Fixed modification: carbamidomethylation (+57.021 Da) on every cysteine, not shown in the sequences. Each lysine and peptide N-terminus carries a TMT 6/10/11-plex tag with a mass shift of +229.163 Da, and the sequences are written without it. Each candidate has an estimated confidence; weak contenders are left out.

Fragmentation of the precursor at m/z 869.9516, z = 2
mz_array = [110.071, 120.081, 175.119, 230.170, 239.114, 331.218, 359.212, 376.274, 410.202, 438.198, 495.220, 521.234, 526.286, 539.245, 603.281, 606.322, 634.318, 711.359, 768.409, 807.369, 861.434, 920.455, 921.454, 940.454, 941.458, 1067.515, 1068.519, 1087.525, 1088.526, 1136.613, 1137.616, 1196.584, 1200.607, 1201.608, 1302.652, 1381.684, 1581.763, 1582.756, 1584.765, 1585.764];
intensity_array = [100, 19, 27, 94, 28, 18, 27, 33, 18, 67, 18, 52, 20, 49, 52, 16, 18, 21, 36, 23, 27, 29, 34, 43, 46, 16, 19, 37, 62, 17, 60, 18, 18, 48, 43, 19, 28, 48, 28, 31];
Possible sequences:
* EEDFGLFQLAGQR: very strong
Modifications: only the fixed ones; Calculated monoisotopic mass: 1737.8889 Da; Explained intensity: 26%; Backbone bonds with an ion: 6 of 12; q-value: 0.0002; Measured neutral mass: 1737.889 Da; Order taken from the database: E2-D3, F4-G5, Q8-Q12
Annotation: 120.08 imm. F | 175.12 y1 | 230.17 intact tag | 331.22 a1 | 359.21 b1 | 603.28 b3 | 807.37 b5 | 861.43 parent-17^2 | 920.46 b6 | 1067.52 b7 | 1068.52 b7+i | 1136.61 y10

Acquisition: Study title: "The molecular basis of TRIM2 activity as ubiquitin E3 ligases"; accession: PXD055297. Species in the dataset: Homo sapiens and Mus musculus. Sample conditions: method: TMT isobaric labelling, high pH reversed-phase fractionation, nanoLC-MS/MS DDA; fraction: fraction 10. The proteins were cleaved with trypsin. Precursors were fragmented using HCD.